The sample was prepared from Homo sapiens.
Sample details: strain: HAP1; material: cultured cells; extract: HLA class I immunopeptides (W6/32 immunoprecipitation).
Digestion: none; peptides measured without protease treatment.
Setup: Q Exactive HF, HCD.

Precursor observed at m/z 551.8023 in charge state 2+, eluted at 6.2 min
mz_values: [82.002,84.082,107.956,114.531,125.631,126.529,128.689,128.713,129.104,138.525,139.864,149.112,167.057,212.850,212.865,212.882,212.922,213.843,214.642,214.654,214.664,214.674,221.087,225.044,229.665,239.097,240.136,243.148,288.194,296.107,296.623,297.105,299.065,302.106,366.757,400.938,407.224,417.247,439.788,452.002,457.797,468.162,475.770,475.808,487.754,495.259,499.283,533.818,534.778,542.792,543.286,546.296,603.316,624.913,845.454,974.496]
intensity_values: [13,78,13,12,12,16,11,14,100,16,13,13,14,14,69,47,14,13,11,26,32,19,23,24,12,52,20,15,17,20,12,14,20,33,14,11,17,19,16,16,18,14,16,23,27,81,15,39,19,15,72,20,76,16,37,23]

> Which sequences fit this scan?
1) KENKGEERL (near certain, 99%)

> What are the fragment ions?
84.082 = immonium K-NH3, 240.136 = b2-H2O, 417.247 = y3, 487.754 = y8^2+, 542.792 = prec-H2O^2+, 543.286 = prec-NH3^2+, 546.296 = y4, 603.316 = y5, 845.454 = y7, 974.496 = y8

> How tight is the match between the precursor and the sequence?
Theory gives m/z 551.7962; the error is then +11.1 ppm.

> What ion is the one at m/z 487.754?
mz=487.754; ion=y8^2+; description=the last 8 residues (ENKGEERL), charge 2+

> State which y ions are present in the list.
y3, y4, y5, y7 and y8.

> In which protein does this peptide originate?
Hexokinase-2 (HK2, P52789), residues 398 to 406.